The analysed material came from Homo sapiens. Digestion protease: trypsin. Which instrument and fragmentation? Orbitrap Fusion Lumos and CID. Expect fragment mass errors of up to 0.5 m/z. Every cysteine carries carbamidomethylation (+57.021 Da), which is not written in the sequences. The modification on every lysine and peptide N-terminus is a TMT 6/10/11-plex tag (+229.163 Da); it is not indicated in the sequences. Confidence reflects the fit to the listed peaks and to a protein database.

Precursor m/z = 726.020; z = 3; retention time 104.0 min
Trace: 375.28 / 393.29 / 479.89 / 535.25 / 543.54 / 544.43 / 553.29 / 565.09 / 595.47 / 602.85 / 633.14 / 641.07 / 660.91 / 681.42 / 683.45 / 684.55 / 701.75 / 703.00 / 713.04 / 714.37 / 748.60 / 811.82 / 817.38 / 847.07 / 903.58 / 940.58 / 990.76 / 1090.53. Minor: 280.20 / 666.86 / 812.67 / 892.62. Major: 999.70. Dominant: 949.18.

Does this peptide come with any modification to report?
No modification to report.

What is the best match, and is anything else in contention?
ITVPGNFQGHSGAQCITC
Est. probability: 99%

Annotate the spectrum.
280.20: y2+, 393.29: y3+, 543.54: b3+, 544.43: b3+ isotope, 553.29: y4+, 681.42: y5+, 748.60: b13++, 812.67: b14++, 892.62: b15++, 949.18: b16++, 990.76: b17-H2O++, 999.70: b17++, 1090.53: y10+

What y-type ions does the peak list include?
y2, y3, y4, y5 and y10.

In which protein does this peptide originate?
FACT complex subunit SSRP1 (SSRP1, Q08945), residues 326 to 343.

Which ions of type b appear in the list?
b3, b13, b14, b15, b16 and b17.

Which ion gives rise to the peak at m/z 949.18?
m/z 949.18 is b16++: the first 16 residues (ITVPGNFQGHSGAQCI), charge 2+.